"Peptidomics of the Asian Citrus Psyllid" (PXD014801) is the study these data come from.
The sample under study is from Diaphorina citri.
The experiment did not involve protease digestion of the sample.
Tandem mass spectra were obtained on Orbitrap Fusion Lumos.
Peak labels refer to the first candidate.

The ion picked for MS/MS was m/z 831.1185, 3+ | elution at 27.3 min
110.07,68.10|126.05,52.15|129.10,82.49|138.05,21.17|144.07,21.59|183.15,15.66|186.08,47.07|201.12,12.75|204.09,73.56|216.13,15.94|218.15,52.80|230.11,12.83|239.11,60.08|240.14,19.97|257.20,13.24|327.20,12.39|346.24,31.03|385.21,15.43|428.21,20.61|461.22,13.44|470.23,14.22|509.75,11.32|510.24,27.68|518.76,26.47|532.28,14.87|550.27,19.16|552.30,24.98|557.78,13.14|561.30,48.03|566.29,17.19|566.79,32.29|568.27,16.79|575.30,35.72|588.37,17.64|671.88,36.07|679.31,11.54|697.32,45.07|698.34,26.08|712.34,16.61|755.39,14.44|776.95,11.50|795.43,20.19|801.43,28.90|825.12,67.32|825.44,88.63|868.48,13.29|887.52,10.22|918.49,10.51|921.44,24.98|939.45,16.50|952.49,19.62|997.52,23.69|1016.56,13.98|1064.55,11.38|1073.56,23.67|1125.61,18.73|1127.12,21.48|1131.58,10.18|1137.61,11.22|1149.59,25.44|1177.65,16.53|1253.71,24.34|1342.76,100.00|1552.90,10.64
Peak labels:
* 218.15 = y2+ +KA
* 346.24 = y3+ +K
* 588.37 = y5+ +LE
* 887.52 = y8+ +AID
* 1016.56 = y9+ +E
* 1342.76 = y12+ +PTK
* 671.88 = y12++
* 1552.90 = y14+ +PL
* 776.95 = y14++
* 1127.12 = y20++
* 1177.65 = y21++ +T
* 239.11 = b2+ +HT
* 568.27 = b5+ +ETV
* 939.45 = b8+ +EKN
* 470.23 = b8++
* 518.76 = b9++ +P
* 1149.59 = b10+ +L
* 575.30 = b10++
* 952.49 = b17++
* 1073.56 = b19++ +LE
* 1137.61 = b20++ +K
* 201.12 = y2-NH3+
* 679.31 = b6-H2O+
* 921.44 = b8-H2O+
* 461.22 = b8-H2O++
* 509.75 = b9-H2O++
* 510.24 = b9-NH3++
* 1131.58 = b10-H2O+
* 566.29 = b10-H2O++
* 566.79 = b10-NH3++
* 1064.55 = b19-H2O++
* 825.12 = parent-H2O+++
* 825.44 = parent-NH3+++
* 257.20 = internal KK
* 327.20 = internal PTK
* 110.07 = imm. H
Interpretation: HTETVEKNPLPTKEAIDLEKKA
Chance of being right: 0.99
Also possible: none
Modifications: none
Molecular formula: C109H183N29O37
Bonds covered: 11 of 21
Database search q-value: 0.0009
Species: Diaphorina citri
Order taken from the database: E3-V5, E6-N8, P11-K13, A15-D17, L18-E19, K21-A22